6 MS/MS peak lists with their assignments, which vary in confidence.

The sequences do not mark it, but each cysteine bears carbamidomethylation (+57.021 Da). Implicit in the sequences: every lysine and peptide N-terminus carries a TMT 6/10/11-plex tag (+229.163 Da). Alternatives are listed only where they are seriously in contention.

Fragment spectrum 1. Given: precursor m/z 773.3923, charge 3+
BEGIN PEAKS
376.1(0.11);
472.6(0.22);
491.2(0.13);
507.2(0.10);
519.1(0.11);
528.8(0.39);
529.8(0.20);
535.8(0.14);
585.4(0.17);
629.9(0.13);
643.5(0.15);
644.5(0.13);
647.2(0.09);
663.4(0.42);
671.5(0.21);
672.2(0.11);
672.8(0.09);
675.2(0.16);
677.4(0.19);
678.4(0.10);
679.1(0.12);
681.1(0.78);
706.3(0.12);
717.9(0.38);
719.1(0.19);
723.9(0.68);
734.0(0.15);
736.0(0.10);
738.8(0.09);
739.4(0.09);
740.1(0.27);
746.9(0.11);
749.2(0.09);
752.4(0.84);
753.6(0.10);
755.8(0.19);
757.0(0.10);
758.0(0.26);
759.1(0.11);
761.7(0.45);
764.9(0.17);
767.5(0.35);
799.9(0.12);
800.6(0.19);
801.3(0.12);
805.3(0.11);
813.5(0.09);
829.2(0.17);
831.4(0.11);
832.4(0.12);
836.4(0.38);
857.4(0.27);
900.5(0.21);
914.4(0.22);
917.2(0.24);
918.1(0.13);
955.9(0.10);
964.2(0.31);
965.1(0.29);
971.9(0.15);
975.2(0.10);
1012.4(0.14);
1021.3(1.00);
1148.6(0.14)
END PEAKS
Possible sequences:
  SAGGQLNSSGPSASQLQQLQM	80%
  another sequence or form	20%
Marked peaks:
BEGIN PEAKS
376.1(0.11) "n/a";
472.6(0.22) "n/a";
491.2(0.13) "n/a";
507.2(0.10) "n/a";
519.1(0.11) "y4+";
528.8(0.39) "n/a";
529.8(0.20) "n/a";
535.8(0.14) "n/a";
585.4(0.17) "n/a";
629.9(0.13) "n/a";
643.5(0.15) "n/a";
644.5(0.13) "n/a";
647.2(0.09) "y5+";
663.4(0.42) "b13-H2O++";
671.5(0.21) "n/a";
672.2(0.11) "n/a";
672.8(0.09) "n/a";
675.2(0.16) "n/a";
677.4(0.19) "n/a";
678.4(0.10) "n/a";
679.1(0.12) "n/a";
681.1(0.78) "n/a";
706.3(0.12) "n/a";
717.9(0.38) "n/a";
719.1(0.19) "n/a";
723.9(0.68) "n/a";
734.0(0.15) "n/a";
736.0(0.10) "n/a";
738.8(0.09) "n/a";
739.4(0.09) "n/a";
740.1(0.27) "n/a";
746.9(0.11) "n/a";
749.2(0.09) "n/a";
752.4(0.84) "n/a";
753.6(0.10) "n/a";
755.8(0.19) "n/a";
757.0(0.10) "n/a";
758.0(0.26) "n/a";
759.1(0.11) "n/a";
761.7(0.45) "n/a";
764.9(0.17) "n/a";
767.5(0.35) "prec-H2O+++";
799.9(0.12) "n/a";
800.6(0.19) "n/a";
801.3(0.12) "n/a";
805.3(0.11) "n/a";
813.5(0.09) "n/a";
829.2(0.17) "n/a";
831.4(0.11) "n/a";
832.4(0.12) "n/a";
836.4(0.38) "b16++";
857.4(0.27) "b7+";
900.5(0.21) "b17++";
914.4(0.22) "n/a";
917.2(0.24) "n/a";
918.1(0.13) "n/a";
955.9(0.10) "n/a";
964.2(0.31) "b18++";
965.1(0.29) "n/a";
971.9(0.15) "n/a";
975.2(0.10) "n/a";
1012.4(0.14) "n/a";
1021.3(1.00) "b19++";
1148.6(0.14) "n/a"
END PEAKS

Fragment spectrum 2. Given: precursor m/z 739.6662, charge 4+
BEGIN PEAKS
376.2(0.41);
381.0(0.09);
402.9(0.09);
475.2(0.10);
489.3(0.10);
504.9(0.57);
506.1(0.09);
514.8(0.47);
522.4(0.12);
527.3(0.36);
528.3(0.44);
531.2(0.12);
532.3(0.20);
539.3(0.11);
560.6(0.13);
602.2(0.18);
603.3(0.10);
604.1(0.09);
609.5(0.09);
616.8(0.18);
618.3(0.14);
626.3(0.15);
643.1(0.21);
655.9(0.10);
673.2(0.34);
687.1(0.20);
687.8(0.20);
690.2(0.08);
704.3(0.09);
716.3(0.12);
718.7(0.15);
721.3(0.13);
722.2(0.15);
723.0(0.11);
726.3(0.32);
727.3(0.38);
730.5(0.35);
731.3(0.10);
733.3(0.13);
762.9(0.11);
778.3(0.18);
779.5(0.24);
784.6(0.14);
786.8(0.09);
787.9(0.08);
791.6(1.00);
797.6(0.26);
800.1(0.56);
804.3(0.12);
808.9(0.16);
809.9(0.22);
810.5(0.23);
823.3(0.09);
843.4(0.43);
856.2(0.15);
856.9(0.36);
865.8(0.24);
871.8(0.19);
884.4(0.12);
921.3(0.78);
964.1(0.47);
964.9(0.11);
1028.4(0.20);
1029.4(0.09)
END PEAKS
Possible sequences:
  LLAPPGPDSFKPFTPESLANIER selected as M+1	99%
Cleavages seen: 5 of 22; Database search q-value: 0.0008; Residues whose order the peaks leave open: L1-A3, P4-K11, P12-T14, P15-L18, N20-R23
Marked peaks:
BEGIN PEAKS
376.2(0.41) "n/a";
381.0(0.09) "n/a";
402.9(0.09) "n/a";
475.2(0.10) "n/a";
489.3(0.10) "n/a";
504.9(0.57) "n/a";
506.1(0.09) "n/a";
514.8(0.47) "y9++";
522.4(0.12) "n/a";
527.3(0.36) "b3+";
528.3(0.44) "n/a";
531.2(0.12) "y4+";
532.3(0.20) "n/a";
539.3(0.11) "n/a";
560.6(0.13) "n/a";
602.2(0.18) "y5+";
603.3(0.10) "n/a";
604.1(0.09) "n/a";
609.5(0.09) "n/a";
616.8(0.18) "n/a";
618.3(0.14) "n/a";
626.3(0.15) "n/a";
643.1(0.21) "n/a";
655.9(0.10) "n/a";
673.2(0.34) "n/a";
687.1(0.20) "n/a";
687.8(0.20) "n/a";
690.2(0.08) "n/a";
704.3(0.09) "n/a";
716.3(0.12) "n/a";
718.7(0.15) "n/a";
721.3(0.13) "n/a";
722.2(0.15) "n/a";
723.0(0.11) "n/a";
726.3(0.32) "n/a";
727.3(0.38) "n/a";
730.5(0.35) "n/a";
731.3(0.10) "n/a";
733.3(0.13) "n/a";
762.9(0.11) "n/a";
778.3(0.18) "n/a";
779.5(0.24) "n/a";
784.6(0.14) "n/a";
786.8(0.09) "n/a";
787.9(0.08) "n/a";
791.6(1.00) "b11++";
797.6(0.26) "n/a";
800.1(0.56) "n/a";
804.3(0.12) "n/a";
808.9(0.16) "n/a";
809.9(0.22) "n/a";
810.5(0.23) "n/a";
823.3(0.09) "n/a";
843.4(0.43) "n/a";
856.2(0.15) "n/a";
856.9(0.36) "n/a";
865.8(0.24) "n/a";
871.8(0.19) "n/a";
884.4(0.12) "n/a";
921.3(0.78) "n/a";
964.1(0.47) "b14++";
964.9(0.11) "n/a";
1028.4(0.20) "y9+";
1029.4(0.09) "y9+ 13C"
END PEAKS

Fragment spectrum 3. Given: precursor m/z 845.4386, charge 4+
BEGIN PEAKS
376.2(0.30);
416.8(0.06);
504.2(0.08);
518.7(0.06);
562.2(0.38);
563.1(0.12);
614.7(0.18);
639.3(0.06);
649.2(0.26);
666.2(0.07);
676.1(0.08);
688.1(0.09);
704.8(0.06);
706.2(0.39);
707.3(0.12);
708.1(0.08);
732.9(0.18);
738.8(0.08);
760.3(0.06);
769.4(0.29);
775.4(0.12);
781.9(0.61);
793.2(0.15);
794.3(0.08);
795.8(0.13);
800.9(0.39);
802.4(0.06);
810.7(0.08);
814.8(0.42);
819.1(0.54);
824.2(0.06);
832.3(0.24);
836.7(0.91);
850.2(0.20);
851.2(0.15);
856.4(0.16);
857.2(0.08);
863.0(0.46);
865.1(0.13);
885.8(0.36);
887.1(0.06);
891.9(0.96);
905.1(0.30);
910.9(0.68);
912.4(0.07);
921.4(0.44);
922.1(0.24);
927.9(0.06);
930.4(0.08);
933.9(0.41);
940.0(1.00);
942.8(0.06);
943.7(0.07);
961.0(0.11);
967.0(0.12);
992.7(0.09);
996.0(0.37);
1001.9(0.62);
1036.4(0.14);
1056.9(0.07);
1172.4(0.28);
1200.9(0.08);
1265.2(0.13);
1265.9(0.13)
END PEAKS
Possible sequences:
  VEAHPEN(+0.98)NRPIIQIPSSTEGEGSGSWK	50%
  VEAHPENN(+0.98)RPIIQIPSSTEGEGSGSWK	40%
The doubt is over which residue is modified.
Marked peaks, assuming the first:
BEGIN PEAKS
376.2(0.30) "y1+";
416.8(0.06) "n/a";
504.2(0.08) "b7++";
518.7(0.06) "y8++";
562.2(0.38) "y2+";
563.1(0.12) "y2+ 13C";
614.7(0.18) "b14+++";
639.3(0.06) "b9++";
649.2(0.26) "y3+";
666.2(0.07) "b4+";
676.1(0.08) "n/a";
688.1(0.09) "n/a";
704.8(0.06) "n/a";
706.2(0.39) "y4+";
707.3(0.12) "y4+ 13C";
708.1(0.08) "n/a";
732.9(0.18) "n/a";
738.8(0.08) "n/a";
760.3(0.06) "y13-H2O++";
769.4(0.29) "y13++";
775.4(0.12) "n/a";
781.9(0.61) "b19+++";
793.2(0.15) "y5+";
794.3(0.08) "y5+ 13C";
795.8(0.13) "n/a";
800.9(0.39) "b12++ or b20+++";
802.4(0.06) "n/a";
810.7(0.08) "n/a";
814.8(0.42) "n/a";
819.1(0.54) "n/a";
824.2(0.06) "n/a";
832.3(0.24) "y6-H2O+";
836.7(0.91) "n/a";
850.2(0.20) "y6+";
851.2(0.15) "n/a";
856.4(0.16) "n/a";
857.2(0.08) "n/a";
863.0(0.46) "b22+++";
865.1(0.13) "b13++";
885.8(0.36) "n/a";
887.1(0.06) "n/a";
891.9(0.96) "b23+++";
905.1(0.30) "n/a";
910.9(0.68) "b24+++";
912.4(0.07) "b14-H2O++";
921.4(0.44) "b14++";
922.1(0.24) "n/a";
927.9(0.06) "n/a";
930.4(0.08) "n/a";
933.9(0.41) "n/a";
940.0(1.00) "b25+++";
942.8(0.06) "n/a";
943.7(0.07) "n/a";
961.0(0.11) "b15-H2O++";
967.0(0.12) "n/a";
992.7(0.09) "n/a";
996.0(0.37) "n/a";
1001.9(0.62) "b26+++";
1036.4(0.14) "y8+";
1056.9(0.07) "b17++";
1172.4(0.28) "b19++";
1200.9(0.08) "b20++";
1265.2(0.13) "b21++";
1265.9(0.13) "n/a"
END PEAKS

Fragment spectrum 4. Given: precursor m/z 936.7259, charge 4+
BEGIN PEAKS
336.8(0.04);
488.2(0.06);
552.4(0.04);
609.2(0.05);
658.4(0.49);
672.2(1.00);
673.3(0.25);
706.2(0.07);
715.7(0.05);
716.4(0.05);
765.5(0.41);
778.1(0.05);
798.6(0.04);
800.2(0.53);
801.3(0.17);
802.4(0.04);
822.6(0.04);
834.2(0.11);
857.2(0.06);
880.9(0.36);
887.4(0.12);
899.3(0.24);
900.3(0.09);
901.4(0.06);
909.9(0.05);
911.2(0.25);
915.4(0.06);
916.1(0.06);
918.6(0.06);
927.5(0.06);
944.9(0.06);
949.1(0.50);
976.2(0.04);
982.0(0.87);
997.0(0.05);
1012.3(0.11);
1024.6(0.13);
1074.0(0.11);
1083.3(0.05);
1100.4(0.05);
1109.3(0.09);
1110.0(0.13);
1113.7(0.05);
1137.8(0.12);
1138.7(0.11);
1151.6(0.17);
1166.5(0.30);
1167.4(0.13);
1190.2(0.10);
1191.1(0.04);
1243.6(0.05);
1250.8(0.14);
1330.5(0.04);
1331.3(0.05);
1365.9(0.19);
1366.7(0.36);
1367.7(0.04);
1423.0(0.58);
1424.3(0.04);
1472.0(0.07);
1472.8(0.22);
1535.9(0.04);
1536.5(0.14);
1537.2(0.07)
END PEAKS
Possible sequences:
  VRDFLDQLVDVDEDEEAGGPACALVQPSTIVR selected as M+1	99%
Cleavages seen: 17 of 31; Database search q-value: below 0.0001; Residues whose order the peaks leave open: V1-Q7, L8-V9, D12-E13, P20-A21, P27-S28, T29-R32
Marked peaks:
BEGIN PEAKS
336.8(0.04) "y6++";
488.2(0.06) "y4+";
552.4(0.04) "b7++";
609.2(0.05) "n/a";
658.4(0.49) "b9++";
672.2(1.00) "y6+";
673.3(0.25) "y6+ 13C";
706.2(0.07) "y13++";
715.7(0.05) "b10++";
716.4(0.05) "n/a";
765.5(0.41) "b11++";
778.1(0.05) "n/a";
798.6(0.04) "y16++";
800.2(0.53) "y7+";
801.3(0.17) "y7+ 13C";
802.4(0.04) "n/a";
822.6(0.04) "n/a";
834.2(0.11) "n/a";
857.2(0.06) "n/a";
880.9(0.36) "n/a";
887.4(0.12) "b13++";
899.3(0.24) "y8+";
900.3(0.09) "y8+ 13C";
901.4(0.06) "n/a";
909.9(0.05) "n/a";
911.2(0.25) "n/a";
915.4(0.06) "n/a";
916.1(0.06) "n/a";
918.6(0.06) "n/a";
927.5(0.06) "n/a";
944.9(0.06) "b14++";
949.1(0.50) "n/a";
976.2(0.04) "n/a";
982.0(0.87) "n/a";
997.0(0.05) "n/a";
1012.3(0.11) "y9+";
1024.6(0.13) "n/a";
1074.0(0.11) "b16++";
1083.3(0.05) "y10+";
1100.4(0.05) "b17-H2O++";
1109.3(0.09) "n/a";
1110.0(0.13) "b17++";
1113.7(0.05) "n/a";
1137.8(0.12) "b18++";
1138.7(0.11) "n/a";
1151.6(0.17) "n/a";
1166.5(0.30) "b19++";
1167.4(0.13) "n/a";
1190.2(0.10) "n/a";
1191.1(0.04) "n/a";
1243.6(0.05) "y11+";
1250.8(0.14) "b21++";
1330.5(0.04) "b22++";
1331.3(0.05) "n/a";
1365.9(0.19) "b23++";
1366.7(0.36) "n/a";
1367.7(0.04) "n/a";
1423.0(0.58) "b24++";
1424.3(0.04) "n/a";
1472.0(0.07) "b25++";
1472.8(0.22) "n/a";
1535.9(0.04) "n/a";
1536.5(0.14) "b26++";
1537.2(0.07) "n/a"
END PEAKS

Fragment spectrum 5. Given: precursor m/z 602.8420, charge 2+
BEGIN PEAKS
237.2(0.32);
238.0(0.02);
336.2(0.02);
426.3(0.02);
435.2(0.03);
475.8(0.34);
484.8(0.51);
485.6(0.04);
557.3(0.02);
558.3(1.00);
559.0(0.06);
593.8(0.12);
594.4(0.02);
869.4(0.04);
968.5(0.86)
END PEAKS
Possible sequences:
  VLDPNTVFA	90%
Cleavages seen: 3 of 8; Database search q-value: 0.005; Residues whose order the peaks leave open: V1-D3, P4-T6, F8-A9
Marked peaks:
BEGIN PEAKS
237.2(0.32) "y2+";
238.0(0.02) "n/a";
336.2(0.02) "y3+";
426.3(0.02) "n/a";
435.2(0.03) "n/a";
475.8(0.34) "n/a";
484.8(0.51) "n/a";
485.6(0.04) "n/a";
557.3(0.02) "b3+";
558.3(1.00) "n/a";
559.0(0.06) "n/a";
593.8(0.12) "prec-H2O++";
594.4(0.02) "n/a";
869.4(0.04) "b6+";
968.5(0.86) "b7+"
END PEAKS

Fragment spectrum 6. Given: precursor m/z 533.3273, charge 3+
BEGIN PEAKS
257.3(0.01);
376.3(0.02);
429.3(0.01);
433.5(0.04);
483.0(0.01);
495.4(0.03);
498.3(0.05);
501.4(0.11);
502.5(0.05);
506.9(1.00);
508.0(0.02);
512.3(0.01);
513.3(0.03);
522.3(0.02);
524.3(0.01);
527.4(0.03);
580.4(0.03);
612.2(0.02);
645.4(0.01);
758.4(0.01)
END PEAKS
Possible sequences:
  VSSAALVEVHK	90%
Cleavages seen: 4 of 10; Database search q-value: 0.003; Residues whose order the peaks leave open: V1-A5, V7-V9
Marked peaks:
BEGIN PEAKS
257.3(0.01) "n/a";
376.3(0.02) "y1+";
429.3(0.01) "n/a";
433.5(0.04) "n/a";
483.0(0.01) "n/a";
495.4(0.03) "y2-H2O+";
498.3(0.05) "n/a";
501.4(0.11) "n/a";
502.5(0.05) "n/a";
506.9(1.00) "n/a";
508.0(0.02) "n/a";
512.3(0.01) "n/a";
513.3(0.03) "y2+";
522.3(0.02) "n/a";
524.3(0.01) "n/a";
527.4(0.03) "prec-H2O+++";
580.4(0.03) "n/a";
612.2(0.02) "n/a";
645.4(0.01) "b5+";
758.4(0.01) "b6+"
END PEAKS

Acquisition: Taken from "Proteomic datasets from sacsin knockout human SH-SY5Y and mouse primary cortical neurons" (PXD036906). The sample analysed here came from Mus musculus. The proteins underwent trypsin digestion. Fragmentation type: CID. Fragment tolerance: 0.5 m/z.